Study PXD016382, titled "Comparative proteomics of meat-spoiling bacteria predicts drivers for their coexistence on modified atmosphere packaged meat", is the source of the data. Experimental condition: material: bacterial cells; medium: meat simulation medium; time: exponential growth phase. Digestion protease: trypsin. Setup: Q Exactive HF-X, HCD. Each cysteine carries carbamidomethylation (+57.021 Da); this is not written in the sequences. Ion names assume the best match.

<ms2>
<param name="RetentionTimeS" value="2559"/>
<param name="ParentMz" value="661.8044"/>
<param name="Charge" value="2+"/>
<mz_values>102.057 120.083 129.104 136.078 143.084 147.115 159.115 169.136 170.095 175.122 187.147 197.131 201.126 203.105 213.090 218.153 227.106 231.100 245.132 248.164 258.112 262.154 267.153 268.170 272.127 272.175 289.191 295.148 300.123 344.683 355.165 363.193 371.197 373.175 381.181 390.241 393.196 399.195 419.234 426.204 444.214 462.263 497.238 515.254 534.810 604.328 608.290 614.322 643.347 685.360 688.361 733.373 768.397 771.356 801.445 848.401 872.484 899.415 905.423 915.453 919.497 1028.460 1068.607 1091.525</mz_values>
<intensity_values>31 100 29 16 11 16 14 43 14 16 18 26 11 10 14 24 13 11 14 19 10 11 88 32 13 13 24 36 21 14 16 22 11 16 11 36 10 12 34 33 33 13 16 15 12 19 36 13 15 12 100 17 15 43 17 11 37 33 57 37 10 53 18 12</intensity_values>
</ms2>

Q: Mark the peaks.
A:
102.057  Imm-E
120.083  Imm-F
136.078  Imm-Y
175.122  y1
262.154  y2
267.153  a2
295.148  b2
393.196  y3
608.290  y5
771.356  y6
899.415  y7
1028.460  y8

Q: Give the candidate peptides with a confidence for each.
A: FFEQYSQMSR - high
Probably co-isolated: KVEAADATEPVAIPEVSEK/3 at m/z 661.69, with y1 147.115, y3 363.193, y4 462.263, b6 614.322, b7 685.360, y6 688.361, y7 801.445, y8 872.484, b9 915.453, y10 1068.607